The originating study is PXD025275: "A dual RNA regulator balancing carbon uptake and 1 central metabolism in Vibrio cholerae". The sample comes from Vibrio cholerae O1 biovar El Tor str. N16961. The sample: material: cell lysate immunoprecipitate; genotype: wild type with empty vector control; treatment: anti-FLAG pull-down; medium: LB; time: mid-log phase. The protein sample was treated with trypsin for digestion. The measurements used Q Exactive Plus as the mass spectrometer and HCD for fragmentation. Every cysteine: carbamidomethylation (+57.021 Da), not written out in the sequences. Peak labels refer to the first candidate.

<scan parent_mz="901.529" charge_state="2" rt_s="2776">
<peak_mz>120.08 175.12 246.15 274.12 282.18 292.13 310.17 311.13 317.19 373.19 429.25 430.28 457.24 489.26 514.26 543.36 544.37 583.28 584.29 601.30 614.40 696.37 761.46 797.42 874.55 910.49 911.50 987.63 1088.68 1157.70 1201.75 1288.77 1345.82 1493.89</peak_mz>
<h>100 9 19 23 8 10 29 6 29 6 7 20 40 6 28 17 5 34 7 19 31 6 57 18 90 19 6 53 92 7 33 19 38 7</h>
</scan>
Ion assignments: 175.12 y1, 246.15 y2, 317.19 y3, 430.28 y4, 543.36 y5, 614.40 y6, 761.46 y7, 874.55 y8, 987.63 y9, 1088.68 y10, 1345.82 y13, 310.17 b3, 457.24 b4, 514.26 b5, 601.30 b6, 583.28 b6-H2O, 696.37 b7-H2O, 797.42 b8-H2O, 282.18 a3, 429.25 a4, 274.12 internal FGS-H2O, 292.13 internal FGS, 120.08 imm(F)
Possible peptides:
  (pyro)-QVVFGSLTILFALLAAR: firm, 99%
Modifications: cyclisation to pyroglutamate on the N-terminus
Chemical formula: C87H140N20O21
Theoretical neutral mass: 1801.0502 Da
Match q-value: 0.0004
Organism: Vibrio cholerae
Order not shown by the fragments: Q1-V3